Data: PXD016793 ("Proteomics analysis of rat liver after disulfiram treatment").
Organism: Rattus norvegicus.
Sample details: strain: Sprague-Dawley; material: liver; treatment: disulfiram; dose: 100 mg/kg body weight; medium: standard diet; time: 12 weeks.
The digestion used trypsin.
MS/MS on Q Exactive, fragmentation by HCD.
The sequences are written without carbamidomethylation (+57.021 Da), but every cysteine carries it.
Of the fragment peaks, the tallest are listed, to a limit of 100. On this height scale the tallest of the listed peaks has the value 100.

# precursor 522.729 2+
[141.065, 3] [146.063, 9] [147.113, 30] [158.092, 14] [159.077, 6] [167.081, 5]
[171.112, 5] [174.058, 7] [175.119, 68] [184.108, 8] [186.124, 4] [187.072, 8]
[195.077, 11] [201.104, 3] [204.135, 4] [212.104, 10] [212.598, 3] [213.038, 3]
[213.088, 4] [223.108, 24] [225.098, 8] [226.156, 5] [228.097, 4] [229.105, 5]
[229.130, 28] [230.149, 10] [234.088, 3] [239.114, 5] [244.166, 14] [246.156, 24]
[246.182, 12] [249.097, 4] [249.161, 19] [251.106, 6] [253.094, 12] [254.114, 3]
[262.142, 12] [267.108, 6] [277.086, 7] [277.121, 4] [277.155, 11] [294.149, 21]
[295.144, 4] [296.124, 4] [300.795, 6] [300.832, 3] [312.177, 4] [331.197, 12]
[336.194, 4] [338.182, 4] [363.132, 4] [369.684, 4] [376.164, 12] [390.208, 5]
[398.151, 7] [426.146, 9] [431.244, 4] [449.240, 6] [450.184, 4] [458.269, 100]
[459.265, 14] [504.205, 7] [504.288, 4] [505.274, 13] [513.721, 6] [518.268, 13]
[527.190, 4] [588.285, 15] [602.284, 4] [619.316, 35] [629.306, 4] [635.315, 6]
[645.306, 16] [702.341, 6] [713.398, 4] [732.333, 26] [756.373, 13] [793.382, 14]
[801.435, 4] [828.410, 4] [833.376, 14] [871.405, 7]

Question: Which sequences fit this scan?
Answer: (+42.01)-MDHTQQSR - secure

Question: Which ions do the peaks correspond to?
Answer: 146.063 is a1, 158.092 is y1-NH3, 174.058 is b1, 175.119 is y1, 369.684 is y6-H2O^2, 390.208 is y3, 398.151 is a3, 426.146 is b3, 513.721 is prec-H2O^2, 518.268 is y4, 527.190 is b4, 602.284 is y5-NH3, 619.316 is y5, 756.373 is y6, 871.405 is y7
Apparently also in the isolation window: NPTSGPCSPK/2 at m/z 522.74, with 147.113 is y1, 212.104 is b2, 244.166 is y2, 331.197 is y3, 588.285 is y5, 645.306 is y6, 732.333 is y7